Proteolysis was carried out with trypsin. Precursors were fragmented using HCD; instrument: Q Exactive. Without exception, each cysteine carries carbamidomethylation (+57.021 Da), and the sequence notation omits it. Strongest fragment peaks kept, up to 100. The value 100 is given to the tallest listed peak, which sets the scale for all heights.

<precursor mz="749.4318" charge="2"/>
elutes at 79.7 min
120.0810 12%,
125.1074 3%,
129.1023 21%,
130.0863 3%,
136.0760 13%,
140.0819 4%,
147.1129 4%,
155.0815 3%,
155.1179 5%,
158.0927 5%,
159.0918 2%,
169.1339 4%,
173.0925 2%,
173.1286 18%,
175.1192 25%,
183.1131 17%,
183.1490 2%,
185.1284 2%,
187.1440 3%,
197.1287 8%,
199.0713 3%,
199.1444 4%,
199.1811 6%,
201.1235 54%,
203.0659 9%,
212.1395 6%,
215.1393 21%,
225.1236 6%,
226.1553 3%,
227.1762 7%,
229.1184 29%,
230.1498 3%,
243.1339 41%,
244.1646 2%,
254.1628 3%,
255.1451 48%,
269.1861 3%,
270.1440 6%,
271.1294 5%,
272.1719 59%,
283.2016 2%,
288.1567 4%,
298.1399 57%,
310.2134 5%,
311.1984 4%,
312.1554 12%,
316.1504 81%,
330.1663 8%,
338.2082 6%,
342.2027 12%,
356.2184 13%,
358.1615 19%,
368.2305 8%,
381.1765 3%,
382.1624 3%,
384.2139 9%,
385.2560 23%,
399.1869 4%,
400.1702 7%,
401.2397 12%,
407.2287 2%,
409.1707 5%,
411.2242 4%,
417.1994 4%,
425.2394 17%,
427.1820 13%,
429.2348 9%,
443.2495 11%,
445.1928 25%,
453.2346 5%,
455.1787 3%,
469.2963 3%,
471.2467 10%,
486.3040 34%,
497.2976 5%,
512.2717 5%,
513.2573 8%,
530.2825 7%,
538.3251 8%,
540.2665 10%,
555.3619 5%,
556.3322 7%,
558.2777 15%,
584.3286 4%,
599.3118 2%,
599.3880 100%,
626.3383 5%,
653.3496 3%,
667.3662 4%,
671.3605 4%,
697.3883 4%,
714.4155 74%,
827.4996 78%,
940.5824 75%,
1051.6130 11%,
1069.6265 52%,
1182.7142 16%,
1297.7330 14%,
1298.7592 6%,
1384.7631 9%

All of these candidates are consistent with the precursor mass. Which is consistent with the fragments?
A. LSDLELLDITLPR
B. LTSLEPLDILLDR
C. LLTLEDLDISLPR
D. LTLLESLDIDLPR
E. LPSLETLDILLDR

Result: A, LSDLELLDITLPR. Matched b and y fragment ions: 17 for A, 3 for B, 5 for C, 5 for D and 2 for E.

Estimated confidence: 0.99
Peaks accounted for:
y1 175.1192
y2 272.1719
y3 385.2560
y4 486.3040
y5 599.3880
y6 714.4155
y7 827.4996
y8 940.5824
y9 1069.6265
y10 1182.7142
y11 1297.7330
y12 1384.7631
b2 201.1235
b3 316.1504
b4 429.2348
b5 558.2777
b6 671.3605
y1-NH3 158.0927
y2-H2O 254.1628
y2-NH3 255.1451
y3-NH3 368.2305
y6-NH3 697.3883
y9-H2O 1051.6130
b2-H2O 183.1131
b3-H2O 298.1399
b4-H2O 411.2242
b5-H2O 540.2665
b6-H2O 653.3496
a2 173.1286
a3 288.1567
a4 401.2397
a5 530.2825
int IT-CO 187.1440
int IT-H2O 197.1287
int LL-CO 199.1811
int SD 203.0659
int IT 215.1393
int LE-H2O 225.1236
int LL 227.1762
int DL 229.1184
int LE 243.1339
int DIT-H2O 312.1554
int DIT 330.1663
int LEL-H2O 338.2082
int LLD 342.2027
int LEL 356.2184
int DLE 358.1615
int LDIT 443.2495
int SDLE 445.1928
int DLEL 471.2467